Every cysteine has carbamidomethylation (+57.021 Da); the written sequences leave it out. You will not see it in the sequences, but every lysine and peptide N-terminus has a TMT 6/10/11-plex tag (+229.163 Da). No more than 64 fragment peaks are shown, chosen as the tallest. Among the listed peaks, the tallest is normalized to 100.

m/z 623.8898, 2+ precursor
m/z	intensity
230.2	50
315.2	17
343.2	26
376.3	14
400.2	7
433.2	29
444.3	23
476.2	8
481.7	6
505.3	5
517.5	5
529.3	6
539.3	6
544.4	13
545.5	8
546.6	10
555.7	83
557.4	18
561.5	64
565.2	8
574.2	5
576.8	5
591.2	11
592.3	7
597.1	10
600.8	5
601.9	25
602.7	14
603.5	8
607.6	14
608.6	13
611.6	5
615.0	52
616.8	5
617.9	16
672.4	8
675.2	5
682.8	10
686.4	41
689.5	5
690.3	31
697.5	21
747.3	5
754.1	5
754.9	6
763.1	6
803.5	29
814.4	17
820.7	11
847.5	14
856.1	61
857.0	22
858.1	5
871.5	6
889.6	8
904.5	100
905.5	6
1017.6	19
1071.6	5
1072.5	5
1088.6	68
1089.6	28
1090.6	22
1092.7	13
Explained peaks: 376.3 = y1 +K; 433.2 = y2 +G; 561.5 = y3 +Q; 690.3 = y4 +E; 803.5 = y5 +L; 904.5 = y6 +T; 343.2 = b1 +I; 444.3 = b2 +T; 557.4 = b3 +L; 686.4 = b4 +E; 814.4 = b5 +Q; 871.5 = b6 +G; 544.4 = y3-NH3; 672.4 = y4-H2O; 539.3 = b3-H2O; 315.2 = a1; 529.3 = a3; 615.0 = parent-H2O 2+; 905.5 = y6 isotope
Matches:
* ITLEQGK, almost certain, 99%
Mods: only the fixed ones | Chemical formula: C50[13C]8H101N11[15N]2O16 | Theoretical neutral mass: 1245.7698 Da | Intensity explained: 43% | Backbone bonds with an ion: 6 of 6 | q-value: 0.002 | From protein: Methylmalonate-semialdehyde/malonate-semialdehyde dehydrogenase [acylating], mitochondrial (Aldh6a1, Q02253) | Species: Rattus norvegicus | Observed mass: 1245.765 Da | Specificity: one end was not made by the enzyme | Residues the ladder does not order: none

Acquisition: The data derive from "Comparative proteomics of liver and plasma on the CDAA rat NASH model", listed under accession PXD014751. organism=Rattus norvegicus. Sample conditions: strain: Han Wistar (RjHan:WI); time: 12 weeks on diet; diet: CDAA and CSAA animals mixed in one TMT plex. Digestion enzyme: trypsin. Mass spectrometer: Orbitrap Fusion Lumos. Fragmentation method: CID. Fragment masses are of low resolution, good to about 0.5 m/z.